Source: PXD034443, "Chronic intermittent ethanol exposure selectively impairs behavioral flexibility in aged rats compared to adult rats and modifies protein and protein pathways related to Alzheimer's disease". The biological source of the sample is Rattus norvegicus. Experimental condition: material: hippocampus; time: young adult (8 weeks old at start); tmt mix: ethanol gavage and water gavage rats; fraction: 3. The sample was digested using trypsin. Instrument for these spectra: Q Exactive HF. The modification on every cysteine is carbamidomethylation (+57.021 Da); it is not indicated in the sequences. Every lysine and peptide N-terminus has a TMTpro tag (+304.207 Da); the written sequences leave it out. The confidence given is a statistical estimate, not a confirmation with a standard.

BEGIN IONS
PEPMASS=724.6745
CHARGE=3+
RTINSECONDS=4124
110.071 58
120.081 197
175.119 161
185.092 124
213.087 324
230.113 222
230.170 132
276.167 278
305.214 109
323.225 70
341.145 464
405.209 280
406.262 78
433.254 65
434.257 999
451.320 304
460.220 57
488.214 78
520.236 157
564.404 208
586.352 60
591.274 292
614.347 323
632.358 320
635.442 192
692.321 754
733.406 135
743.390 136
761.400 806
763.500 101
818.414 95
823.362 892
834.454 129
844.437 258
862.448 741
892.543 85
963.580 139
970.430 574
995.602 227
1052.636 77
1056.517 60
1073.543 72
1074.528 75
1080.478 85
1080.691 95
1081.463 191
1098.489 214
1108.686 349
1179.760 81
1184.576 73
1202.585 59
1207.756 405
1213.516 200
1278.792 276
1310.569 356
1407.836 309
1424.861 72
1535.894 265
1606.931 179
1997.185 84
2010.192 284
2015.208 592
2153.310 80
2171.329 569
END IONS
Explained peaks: 120.081 immonium F | 175.119 y1 | 185.092 int PD-CO | 213.087 int PD | 276.167 y2 | 305.214 whole tag | 341.145 int PDQ | 405.209 y3 | 406.262 a1 | 434.257 b1 | 488.214 int PDQF | 520.236 y4 | 591.274 y5 | 614.347 b3-H2O | 632.358 b3 | 692.321 y6 | 733.406 a4 | 743.390 b4-H2O | 761.400 b4 | 823.362 y7 | 834.454 a5 | 844.437 b5-H2O | 862.448 b5 | 970.430 y8 | 1056.517 b7-H2O | 1074.528 b7 | 1080.478 y9-H2O | 1081.463 y9-NH3 | 1098.489 y9 | 1184.576 b8-H2O | 1202.585 b8 | 1213.516 y10 | 1310.569 y11
Match: EPTETPDQFMTADETR
Est. probability: 0.99
Alternative assignments: none found
PTMs: only the fixed ones; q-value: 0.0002; Organism: Rattus norvegicus; Neutral mass: 2171.002 Da; Order not shown by the fragments: P2-T3